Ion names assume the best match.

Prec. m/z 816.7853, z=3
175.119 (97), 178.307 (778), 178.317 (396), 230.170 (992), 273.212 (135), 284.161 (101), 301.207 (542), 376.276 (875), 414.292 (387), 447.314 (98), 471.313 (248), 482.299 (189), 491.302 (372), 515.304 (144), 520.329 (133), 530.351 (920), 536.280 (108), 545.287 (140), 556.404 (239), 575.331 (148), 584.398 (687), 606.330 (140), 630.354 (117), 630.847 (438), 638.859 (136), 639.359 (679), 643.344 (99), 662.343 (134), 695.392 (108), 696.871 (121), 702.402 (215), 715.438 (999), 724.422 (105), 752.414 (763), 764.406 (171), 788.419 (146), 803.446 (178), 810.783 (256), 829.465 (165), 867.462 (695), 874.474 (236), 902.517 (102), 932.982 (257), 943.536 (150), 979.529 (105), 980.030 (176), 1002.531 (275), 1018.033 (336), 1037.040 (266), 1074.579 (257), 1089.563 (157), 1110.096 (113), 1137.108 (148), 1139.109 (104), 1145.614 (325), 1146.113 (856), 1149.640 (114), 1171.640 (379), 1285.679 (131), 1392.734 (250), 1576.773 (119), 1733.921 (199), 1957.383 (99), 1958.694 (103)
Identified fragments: 230.170 -> cleaved tag, 273.212 -> a1, 301.207 -> b1, 376.276 -> y1, 414.292 -> b2, 471.313 -> b3, 482.299 -> y4 2+, 491.302 -> y2, 556.404 -> a4, 575.331 -> y6 2+, 584.398 -> b4, 606.330 -> y3, 630.354 -> y7-H2O 2+, 630.847 -> y7-NH3 2+, 639.359 -> y7 2+, 696.871 -> y8 2+, 715.438 -> b5, 810.783 -> p-H2O 3+, 867.462 -> y11 2+, 932.982 -> y12 2+, 943.536 -> b7, 979.529 -> b14 2+, 980.030 -> b14 2+ isotope, 1018.033 -> y14 2+, 1037.040 -> b15 2+, 1074.579 -> y15 2+, 1171.640 -> b9, 1392.734 -> y8, 1733.921 -> y11
Suggested sequence: [TMT6plex]-AIGLMPMIDQGEK[TMT6plex]DDK[TMT6plex]
Conf.: 0.99
Mods: a TMT 6/10/11-plex tag on the N-terminus, a TMT 6/10/11-plex tag on K13 and a TMT 6/10/11-plex tag on K16
Chemical formula: C98[13C]12H185N22[15N]3O32S2
Backbone bonds with an ion: 13 of 15
Precursor neutral mass: 2447.334 Da
Order not shown by the fragments: P6-M7, G11-E12

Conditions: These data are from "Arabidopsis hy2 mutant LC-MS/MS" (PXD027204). The sample was taken from Arabidopsis thaliana. Recorded for this sample: strain: Col-4; material: seedlings; genotype: wild type; medium: half-strength Murashige and Skoog, 1% sucrose, agar; fraction: 5. Protein digestion was performed with trypsin. Spectra were acquired by HCD fragmentation; the instrument was Orbitrap Fusion Lumos.